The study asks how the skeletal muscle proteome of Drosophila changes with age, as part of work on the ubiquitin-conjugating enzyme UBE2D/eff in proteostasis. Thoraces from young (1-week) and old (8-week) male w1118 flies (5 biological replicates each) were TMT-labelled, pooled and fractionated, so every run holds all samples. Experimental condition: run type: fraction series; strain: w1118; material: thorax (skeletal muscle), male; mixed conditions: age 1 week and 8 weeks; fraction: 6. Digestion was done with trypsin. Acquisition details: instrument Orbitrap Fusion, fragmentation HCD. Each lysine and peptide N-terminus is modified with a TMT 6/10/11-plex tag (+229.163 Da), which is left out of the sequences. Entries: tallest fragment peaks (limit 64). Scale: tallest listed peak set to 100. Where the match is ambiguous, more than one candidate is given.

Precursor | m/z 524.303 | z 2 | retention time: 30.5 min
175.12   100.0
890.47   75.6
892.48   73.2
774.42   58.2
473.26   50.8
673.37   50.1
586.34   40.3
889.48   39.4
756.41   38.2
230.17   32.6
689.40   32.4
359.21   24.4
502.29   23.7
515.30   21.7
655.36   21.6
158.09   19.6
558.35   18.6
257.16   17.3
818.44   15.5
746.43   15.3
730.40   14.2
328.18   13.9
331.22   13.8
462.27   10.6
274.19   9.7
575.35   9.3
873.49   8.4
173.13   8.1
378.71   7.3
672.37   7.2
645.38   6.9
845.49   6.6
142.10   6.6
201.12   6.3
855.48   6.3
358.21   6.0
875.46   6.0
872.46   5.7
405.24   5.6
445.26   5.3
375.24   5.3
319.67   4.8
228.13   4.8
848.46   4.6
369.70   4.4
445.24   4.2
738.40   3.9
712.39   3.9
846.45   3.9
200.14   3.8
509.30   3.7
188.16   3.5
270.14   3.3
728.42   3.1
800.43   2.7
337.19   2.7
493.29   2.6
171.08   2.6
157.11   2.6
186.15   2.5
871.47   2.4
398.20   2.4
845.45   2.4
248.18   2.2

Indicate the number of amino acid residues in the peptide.
A total of 7 residues.

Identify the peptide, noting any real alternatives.
ENLSTVR
ID confidence: 0.99
Other contenders: none in contention

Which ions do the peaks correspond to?
157.11 = y1-H2O; 158.09 = y1-NH3; 173.13 = internal-LS-CO; 175.12 = y1; 200.14 = internal-NL-CO; 201.12 = internal-LS; 228.13 = internal-NL; 230.17 = whole tag; 257.16 = y2-NH3; 274.19 = y2; 331.22 = a1; 358.21 = y3-NH3; 359.21 = b1; 375.24 = y3; 445.24 = y4-NH3; 445.26 = a2; 462.27 = y4; 473.26 = b2; 515.30 = parent-H2O++; 558.35 = a3; 575.35 = y5; 586.34 = b3; 645.38 = a4; 655.36 = b4-H2O; 672.37 = y6-NH3; 673.37 = b4; 689.40 = y6; 746.43 = a5; 756.41 = b5-H2O; 774.42 = b5; 845.49 = a6; 855.48 = b6-H2O; 873.49 = b6

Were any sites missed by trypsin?
No missed cleavages.

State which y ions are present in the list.
y1, y2, y3, y4, y5 and y6.

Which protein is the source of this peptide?
Eukaryotic translation initiation factor 3 subunit M (eIF3m, Q7JVI3), residues 360 to 366.